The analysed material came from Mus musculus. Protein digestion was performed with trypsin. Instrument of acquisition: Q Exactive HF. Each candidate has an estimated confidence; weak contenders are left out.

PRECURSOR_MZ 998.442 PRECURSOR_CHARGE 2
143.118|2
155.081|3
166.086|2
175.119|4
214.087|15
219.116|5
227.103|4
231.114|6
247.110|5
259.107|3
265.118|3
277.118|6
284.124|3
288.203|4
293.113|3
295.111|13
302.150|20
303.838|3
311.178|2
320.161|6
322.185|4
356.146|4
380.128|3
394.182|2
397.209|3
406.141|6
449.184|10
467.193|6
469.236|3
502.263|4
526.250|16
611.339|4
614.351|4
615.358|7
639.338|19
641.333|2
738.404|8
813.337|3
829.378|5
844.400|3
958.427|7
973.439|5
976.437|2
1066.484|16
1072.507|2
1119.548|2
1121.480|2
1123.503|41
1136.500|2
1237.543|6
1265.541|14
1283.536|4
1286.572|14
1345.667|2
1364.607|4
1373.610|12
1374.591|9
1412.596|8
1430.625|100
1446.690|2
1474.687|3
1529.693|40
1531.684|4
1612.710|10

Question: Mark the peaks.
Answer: 166.086 [y1] | 813.337 [y6] | 1066.484 [y8] | 1123.503 [y9] | 1286.572 [y10] | 1373.610 [y11] | 1430.625 [y12] | 1529.693 [y13] | 320.161 [b3] | 467.193 [b4] | 277.118 [y2-18] | 1412.596 [y12-18] | 155.081 [b2-18] | 302.150 [b3-18] | 449.184 [b4-18] | 502.263 [b5-64] | 219.116 [internal M[+15.9949]V-28] | 227.103 [internal PE] | 247.110 [internal M[+15.9949]V] | 265.118 [internal EY-28] | 293.113 [internal EY] | 295.111 [internal FM[+15.9949]] | 356.146 [internal PEE] | 394.182 [internal FM[+15.9949]V]

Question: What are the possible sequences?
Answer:
#1 ATFM[+15.9949]VGSYGPRPEEYEF	secure

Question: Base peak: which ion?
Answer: The ion y12 gives the peak at m/z 1430.625; it corresponds to the last 12 residues (GSYGPRPEEYEF), charge 1+.

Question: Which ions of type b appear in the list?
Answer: b3 and b4.

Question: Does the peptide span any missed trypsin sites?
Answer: It has none.

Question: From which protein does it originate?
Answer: Rho GDP-dissociation inhibitor 2 (Arhgdib, Q61599), residues 138 to 154.